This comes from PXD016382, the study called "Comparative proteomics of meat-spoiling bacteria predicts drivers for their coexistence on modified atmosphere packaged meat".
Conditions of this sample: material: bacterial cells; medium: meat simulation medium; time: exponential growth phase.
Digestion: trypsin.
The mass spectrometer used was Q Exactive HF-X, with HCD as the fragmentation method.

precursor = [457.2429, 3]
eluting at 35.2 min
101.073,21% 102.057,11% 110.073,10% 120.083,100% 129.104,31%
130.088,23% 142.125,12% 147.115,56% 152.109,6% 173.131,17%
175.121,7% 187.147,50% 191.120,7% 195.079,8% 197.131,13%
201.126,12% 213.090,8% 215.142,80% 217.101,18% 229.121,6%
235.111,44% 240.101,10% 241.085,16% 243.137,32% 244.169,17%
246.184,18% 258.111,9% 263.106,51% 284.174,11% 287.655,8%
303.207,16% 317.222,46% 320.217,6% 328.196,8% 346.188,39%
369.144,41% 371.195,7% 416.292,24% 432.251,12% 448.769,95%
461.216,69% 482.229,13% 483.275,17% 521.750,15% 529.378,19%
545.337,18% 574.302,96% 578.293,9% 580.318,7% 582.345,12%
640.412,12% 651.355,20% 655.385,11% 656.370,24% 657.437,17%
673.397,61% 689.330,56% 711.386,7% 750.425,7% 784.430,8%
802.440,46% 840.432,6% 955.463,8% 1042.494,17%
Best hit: LTLSDEEVAQHK 99%
Chemical formula: C58H96N16O22
Error: +13.4 ppm
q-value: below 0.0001
Observed mass: 1368.707 Da
Order not shown by the fragments: L1-T2, A9-Q10
Marked peaks: 147.115 = y1 | 284.174 = y2 | 483.275 = y4 | 582.345 = y5 | 711.386 = y6 | 840.432 = y7 | 955.463 = y8 | 1042.494 = y9 | 521.750 = y9^2+ | 578.293 = y10^2+ | 215.142 = b2 | 129.104 = y1-18 | 130.088 = y1-17 | 197.131 = b2-18 | 187.147 = a2 | 101.073 = imm(Q) | 102.057 = imm(E) | 110.073 = imm(H)